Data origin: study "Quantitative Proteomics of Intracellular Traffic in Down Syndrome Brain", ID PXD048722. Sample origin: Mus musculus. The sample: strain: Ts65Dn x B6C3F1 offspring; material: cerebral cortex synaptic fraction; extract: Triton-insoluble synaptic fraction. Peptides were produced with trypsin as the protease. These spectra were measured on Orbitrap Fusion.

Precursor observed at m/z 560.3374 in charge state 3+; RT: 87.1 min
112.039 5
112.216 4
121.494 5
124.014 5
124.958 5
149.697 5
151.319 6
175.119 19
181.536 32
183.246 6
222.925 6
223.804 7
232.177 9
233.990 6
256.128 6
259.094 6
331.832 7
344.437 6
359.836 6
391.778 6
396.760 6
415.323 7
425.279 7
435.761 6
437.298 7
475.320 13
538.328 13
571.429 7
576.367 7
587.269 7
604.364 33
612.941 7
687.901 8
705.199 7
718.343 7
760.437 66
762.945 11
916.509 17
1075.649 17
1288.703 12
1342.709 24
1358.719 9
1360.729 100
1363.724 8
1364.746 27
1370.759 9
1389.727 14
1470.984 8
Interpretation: [TMTpro]-GLEPEEK[TMTpro]LR (confidence 0.95)
Modified residues: a TMTpro tag on the N-terminus and a TMTpro tag on K7; Theoretical neutral mass: 1677.9911 Da; Cleavages seen: 4 of 8; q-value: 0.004; Observed mass: 1677.990 Da; Residues the ladder does not order: G1-L2, P4-E5, E6-L8
Labelled peaks: y1 175.119; y4++ 425.279; b2 475.320; y6++ 538.328; a3 576.367; b3 604.364; b7-NH3++ 687.901; y6 1075.649